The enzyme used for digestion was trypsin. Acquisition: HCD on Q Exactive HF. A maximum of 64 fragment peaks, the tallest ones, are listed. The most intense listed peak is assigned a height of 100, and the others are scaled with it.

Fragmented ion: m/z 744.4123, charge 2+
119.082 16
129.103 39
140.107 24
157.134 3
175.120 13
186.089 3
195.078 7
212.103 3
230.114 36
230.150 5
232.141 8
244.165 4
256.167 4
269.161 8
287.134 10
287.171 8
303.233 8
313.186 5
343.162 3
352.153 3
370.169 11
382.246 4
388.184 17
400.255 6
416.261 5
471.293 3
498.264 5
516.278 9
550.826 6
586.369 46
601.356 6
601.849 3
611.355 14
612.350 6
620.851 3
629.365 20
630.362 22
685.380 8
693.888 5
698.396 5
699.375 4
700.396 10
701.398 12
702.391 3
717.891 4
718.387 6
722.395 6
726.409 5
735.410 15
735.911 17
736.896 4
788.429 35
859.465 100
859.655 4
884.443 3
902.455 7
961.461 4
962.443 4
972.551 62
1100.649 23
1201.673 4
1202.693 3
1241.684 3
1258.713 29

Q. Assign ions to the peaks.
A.
175.12 → y1 +R
232.14 → y2 +G
416.26 → y3 +K[Propionyl]
586.37 → y5 +GL
701.40 → y6 +D
788.43 → y7 +S
859.47 → y8 +A
972.55 → y9 +I
1100.65 → y10 +K
550.83 → y10²⁺
601.36 → y11²⁺ +T
1258.71 → y12 +G
693.89 → y13²⁺ +Q
230.11 → b2 +TQ
287.13 → b3 +G
388.18 → b4 +T
516.28 → b5 +K
629.37 → b6 +I
700.40 → b7 +A
902.46 → b9 +SD
1241.68 → y12-NH3
620.85 → y12-H2O²⁺
685.38 → y13-NH3²⁺
212.10 → b2-H2O
370.17 → b4-H2O
498.26 → b5-H2O
611.36 → b6-H2O
884.44 → b9-H2O
735.41 → precursor-H2O²⁺
735.91 → precursor-NH3²⁺
186.09 → QG internal
230.15 → TK internal
269.16 → GTK-H2O internal
287.17 → GTK internal
400.26 → GTKI internal

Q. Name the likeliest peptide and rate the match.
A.
- TQGTKIASDGLK[Propionyl]GR	fairly high

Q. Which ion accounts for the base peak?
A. At m/z 859.465: y8, corresponding to the last 8 residues (ASDGLKGR), charge 1+.

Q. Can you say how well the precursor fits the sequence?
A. A theoretical m/z of 744.4125 puts the error at -0.2 ppm.

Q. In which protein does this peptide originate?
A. Small ribosomal subunit protein eS1 (RPS3A, P61247), residues 52 to 65.